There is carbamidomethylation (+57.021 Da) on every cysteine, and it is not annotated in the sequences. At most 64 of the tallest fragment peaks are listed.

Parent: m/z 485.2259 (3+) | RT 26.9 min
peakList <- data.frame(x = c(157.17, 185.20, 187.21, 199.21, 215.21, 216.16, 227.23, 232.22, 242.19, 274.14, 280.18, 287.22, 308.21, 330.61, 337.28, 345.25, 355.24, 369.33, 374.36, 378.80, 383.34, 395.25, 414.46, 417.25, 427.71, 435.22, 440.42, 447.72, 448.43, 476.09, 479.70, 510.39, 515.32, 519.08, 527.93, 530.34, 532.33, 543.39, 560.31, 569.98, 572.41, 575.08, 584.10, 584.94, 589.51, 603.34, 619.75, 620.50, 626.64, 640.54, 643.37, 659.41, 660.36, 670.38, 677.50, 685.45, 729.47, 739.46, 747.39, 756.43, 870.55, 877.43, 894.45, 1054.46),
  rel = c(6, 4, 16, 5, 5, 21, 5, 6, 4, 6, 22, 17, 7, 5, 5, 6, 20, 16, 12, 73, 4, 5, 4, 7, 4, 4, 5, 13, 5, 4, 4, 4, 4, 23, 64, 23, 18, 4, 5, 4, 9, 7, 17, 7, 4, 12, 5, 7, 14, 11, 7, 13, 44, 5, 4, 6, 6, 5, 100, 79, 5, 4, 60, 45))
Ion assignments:
157.17 → y1-H2O
185.20 → y3++
216.16 → b2
232.22 → y2
287.22 → b3
330.61 → y6++
369.33 → y3
374.36 → y7++
417.25 → b8-H2O++
447.72 → y8++
515.32 → y4-NH3
527.93 → y9++
532.33 → y4
560.31 → b5
584.10 → y10++
603.34 → y5
619.75 → y11++
640.54 → b12++
643.37 → y6-NH3
660.36 → y6
747.39 → y7
877.43 → y8-NH3
894.45 → y8
1054.46 → y9
Sequences that fit:
  TNAICFSGAYHGR: 0.99
Mods: only the fixed ones; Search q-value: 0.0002; Observed mass: 1452.656 Da

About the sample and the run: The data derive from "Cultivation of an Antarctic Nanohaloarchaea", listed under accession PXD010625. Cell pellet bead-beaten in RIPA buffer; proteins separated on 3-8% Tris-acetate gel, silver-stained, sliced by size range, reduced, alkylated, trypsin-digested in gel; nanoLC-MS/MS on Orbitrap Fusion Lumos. Conditions of this sample: run type: fraction series; organism: Candidatus Nanohaloarchaeum antarcticus with Halorubrum lacusprofundi (enrichment co-culture); material: cells (whole cell protein extract); extract: SDS-PAGE gel slice, in-gel trypsin digest; fraction: gel slice below 52 kDa. Protease: trypsin. Measurements were performed with Orbitrap Fusion Lumos as the instrument. Low-resolution MS/MS; allow 0.5 m/z on fragment masses.